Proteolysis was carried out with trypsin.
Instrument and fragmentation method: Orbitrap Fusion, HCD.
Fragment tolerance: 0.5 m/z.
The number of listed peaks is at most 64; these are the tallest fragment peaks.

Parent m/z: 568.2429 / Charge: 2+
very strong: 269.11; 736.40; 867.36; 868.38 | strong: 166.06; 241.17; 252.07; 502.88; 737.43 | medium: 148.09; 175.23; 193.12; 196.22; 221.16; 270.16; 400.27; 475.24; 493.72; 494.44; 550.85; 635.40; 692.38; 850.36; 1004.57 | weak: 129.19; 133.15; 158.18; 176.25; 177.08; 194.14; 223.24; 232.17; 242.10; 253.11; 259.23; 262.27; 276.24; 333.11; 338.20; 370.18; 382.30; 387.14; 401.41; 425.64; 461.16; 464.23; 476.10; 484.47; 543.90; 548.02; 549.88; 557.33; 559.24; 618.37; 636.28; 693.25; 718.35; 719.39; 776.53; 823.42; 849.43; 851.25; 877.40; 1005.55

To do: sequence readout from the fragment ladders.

Given a precursor m/z of 568.2429 and a charge of 2+, the neutral mass equals 1134.471 Da.

The y series is read from the C-terminus and starts from water plus a proton (19.018):
y1 175.23: +156.21 = R
y2 276.24: +101.01 = T
y4 475.24: +199.00 = a gap that may be A + K/Q (this step gives no order)
y5 635.40: +160.16 = C(+57.02)
y6 736.40: +101.00 = T
y7 867.36: +130.96 = M
y8 1004.57: +137.21 = H
From the final y ion to the full peptide (MH+): 130.91 = M

We read the b series from the N-terminus, starting from a proton (1.007):
b2 269.11: +268.10 = a gap that may be H + M (this step gives no order)
b3 400.27: +131.16 = M

These singly charged ions give only part of the sequence: MHMTC(+57.02)[199.00 Da]TR.

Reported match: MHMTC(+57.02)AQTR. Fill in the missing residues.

199.00: AQ, 199.096 by calculation
Its calculated mass is 1134.473 Da, and the precursor gives 1134.471.

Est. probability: 99%
Peak annotations: 158.18: y1-17, 175.23: y1, 241.17: a2, 259.23: y2-17, 269.11: b2, 276.24: y2, 382.30: b3-18, 400.27: b3, 401.41: b3 13C, 475.24: y4, 476.10: y4 13C, 502.88: y8^2, 618.37: y5-17, 635.40: y5, 636.28: y5 13C, 718.35: y6-18, 736.40: y6, 737.43: y6 13C, 849.43: y7-18, 867.36: y7, 868.38: y7 13C, 1004.57: y8, 1005.55: y8 13C